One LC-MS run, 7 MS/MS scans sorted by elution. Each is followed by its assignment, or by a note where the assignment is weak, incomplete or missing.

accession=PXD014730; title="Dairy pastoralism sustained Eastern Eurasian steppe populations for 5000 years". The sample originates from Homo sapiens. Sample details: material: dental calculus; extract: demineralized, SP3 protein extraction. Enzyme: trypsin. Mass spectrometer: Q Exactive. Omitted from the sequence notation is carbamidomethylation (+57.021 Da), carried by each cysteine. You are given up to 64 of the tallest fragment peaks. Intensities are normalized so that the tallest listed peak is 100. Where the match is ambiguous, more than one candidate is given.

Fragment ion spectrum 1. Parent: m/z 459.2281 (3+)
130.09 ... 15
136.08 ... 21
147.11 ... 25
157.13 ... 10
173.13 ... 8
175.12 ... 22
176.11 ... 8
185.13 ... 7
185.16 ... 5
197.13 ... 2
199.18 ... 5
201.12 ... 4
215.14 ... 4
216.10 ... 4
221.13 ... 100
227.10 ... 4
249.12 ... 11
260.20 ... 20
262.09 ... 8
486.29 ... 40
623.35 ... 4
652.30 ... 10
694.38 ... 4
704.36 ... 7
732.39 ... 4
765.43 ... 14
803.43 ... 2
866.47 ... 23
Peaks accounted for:
* 130.09 = y(1)-NH3
* 147.11 = y(1)
* 221.13 = a(2)
* 227.10 = PE internal
* 249.12 = b(2)
* 260.20 = y(2)
* 262.09 = TC internal
* 486.29 = y(4)
* 623.35 = y(5)
* 694.38 = y(6)
* 765.43 = y(7)
* 866.47 = y(8)
Proposed peptide: TFTCTAAHPELK (0.99)

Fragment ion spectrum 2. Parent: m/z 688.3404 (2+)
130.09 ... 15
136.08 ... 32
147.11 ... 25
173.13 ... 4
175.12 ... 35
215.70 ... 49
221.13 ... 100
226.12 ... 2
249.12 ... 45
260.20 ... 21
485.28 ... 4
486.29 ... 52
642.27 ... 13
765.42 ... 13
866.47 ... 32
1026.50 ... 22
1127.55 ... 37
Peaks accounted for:
* 130.09 = y(1)-NH3
* 147.11 = y(1)
* 221.13 = a(2)
* 249.12 = b(2)
* 260.20 = y(2)
* 486.29 = y(4)
* 765.42 = y(7)
* 866.47 = y(8)
* 1026.50 = y(9)
* 1127.55 = y(10)
Proposed peptide: TFTCTAAHPELK (0.99)

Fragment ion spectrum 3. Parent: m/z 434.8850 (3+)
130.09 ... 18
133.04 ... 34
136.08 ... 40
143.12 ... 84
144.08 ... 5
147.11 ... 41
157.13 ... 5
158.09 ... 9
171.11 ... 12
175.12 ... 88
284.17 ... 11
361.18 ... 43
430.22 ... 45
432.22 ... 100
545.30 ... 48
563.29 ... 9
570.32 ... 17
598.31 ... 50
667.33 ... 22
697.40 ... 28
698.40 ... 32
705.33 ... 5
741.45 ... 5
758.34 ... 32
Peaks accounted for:
* 133.04 = a(1)
* 158.09 = y(1)-NH3
* 175.12 = y(1)
* 361.18 = y(3)
* 430.22 = b(3)
* 432.22 = y(4)
* 545.30 = y(5)
* 563.29 = y(10)-NH3^2
* 570.32 = a(5)
* 598.31 = b(5)
* 705.33 = y(6)
* 758.34 = b(6)
Proposed peptide: CRIPACIAGER (0.99)

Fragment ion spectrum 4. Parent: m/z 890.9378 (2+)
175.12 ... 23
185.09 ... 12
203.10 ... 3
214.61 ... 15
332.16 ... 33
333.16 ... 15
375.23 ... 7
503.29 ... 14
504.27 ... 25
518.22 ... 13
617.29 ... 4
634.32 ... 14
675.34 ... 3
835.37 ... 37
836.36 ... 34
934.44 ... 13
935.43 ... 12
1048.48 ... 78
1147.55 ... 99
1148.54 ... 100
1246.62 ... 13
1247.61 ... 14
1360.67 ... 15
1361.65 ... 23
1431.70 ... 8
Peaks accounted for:
* 175.12 = y(1)
* 185.09 = b(2)-H2O
* 203.10 = b(2)
* 332.16 = b(3)-H2O
* 333.16 = FAN internal
* 375.23 = y(3)
* 503.29 = y(4)
* 518.22 = b(5)-NH3
* 617.29 = b(6)-NH3
* 634.32 = b(6)
* 675.34 = y(6)
* 835.37 = y(7)
* 934.44 = y(8)
* 1048.48 = y(9)
* 1147.55 = y(10)
* 1246.62 = y(11)
* 1247.61 = y(11) M+1
* 1360.67 = y(12)
* 1431.70 = y(13)
Proposed peptide: TTFANVVNVCGN(+0.98)QSIR (0.85) / TTFANVVNVCGNQ(+0.98)SIR (0.15)
The peaks do not settle the modification site.

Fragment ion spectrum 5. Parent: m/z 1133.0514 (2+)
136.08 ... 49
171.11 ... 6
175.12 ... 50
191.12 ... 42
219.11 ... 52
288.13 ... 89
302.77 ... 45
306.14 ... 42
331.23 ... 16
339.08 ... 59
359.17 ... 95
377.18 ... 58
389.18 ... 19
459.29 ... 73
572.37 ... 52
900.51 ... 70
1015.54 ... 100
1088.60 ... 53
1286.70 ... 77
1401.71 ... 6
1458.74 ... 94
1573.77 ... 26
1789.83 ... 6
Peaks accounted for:
* 171.11 = AV internal
* 191.12 = a(2)
* 219.11 = b(2)
* 288.13 = b(3)-H2O
* 306.14 = b(3)
* 331.23 = y(3)
* 359.17 = b(4)-H2O
* 377.18 = b(4)
* 459.29 = y(5)
* 572.37 = y(6)
* 900.51 = y(9)
* 1015.54 = y(10)
* 1286.70 = y(13)
* 1401.71 = y(14)
* 1458.74 = y(15)
* 1573.77 = y(16)
* 1789.83 = y(18)
Proposed peptide: AFSAVDTDGN(+0.98)GTIN(+0.98)AQELGAALK (0.95)

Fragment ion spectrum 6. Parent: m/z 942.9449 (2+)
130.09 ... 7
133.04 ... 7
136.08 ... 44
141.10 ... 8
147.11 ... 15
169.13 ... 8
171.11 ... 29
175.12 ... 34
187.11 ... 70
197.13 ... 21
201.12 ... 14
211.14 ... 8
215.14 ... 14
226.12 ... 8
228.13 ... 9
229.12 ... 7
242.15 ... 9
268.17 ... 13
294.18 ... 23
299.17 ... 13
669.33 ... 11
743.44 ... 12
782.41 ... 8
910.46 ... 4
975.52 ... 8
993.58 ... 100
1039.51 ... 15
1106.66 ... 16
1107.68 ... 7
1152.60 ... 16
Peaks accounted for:
* 130.09 = y(1)-NH3
* 133.04 = imm(C(cam))
* 147.11 = y(1)
* 171.11 = b(2)
* 242.15 = b(3)
* 294.18 = y(2)
* 669.33 = y(5)
* 782.41 = y(6)
* 975.52 = y(8)-CH4SO
* 1039.51 = y(8)
* 1152.60 = y(9)
Proposed peptide: LGACNDTLQ(+0.98)QLM(+15.99)EVFK with an M+1 precursor (0.40) / LGACN(+0.98)DTLQ(+0.98)QLM(+15.99)EVFK (0.35) / LGACN(+0.98)DTLQQ(+0.98)LM(+15.99)EVFK (0.15)

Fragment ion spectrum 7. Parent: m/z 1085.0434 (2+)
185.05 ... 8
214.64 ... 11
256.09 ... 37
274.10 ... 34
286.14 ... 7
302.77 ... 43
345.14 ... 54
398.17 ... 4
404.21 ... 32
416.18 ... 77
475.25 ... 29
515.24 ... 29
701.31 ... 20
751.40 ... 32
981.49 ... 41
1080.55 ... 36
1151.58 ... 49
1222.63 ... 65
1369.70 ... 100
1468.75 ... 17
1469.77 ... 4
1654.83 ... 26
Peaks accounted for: no ion series assigned
Proposed peptide: no confident match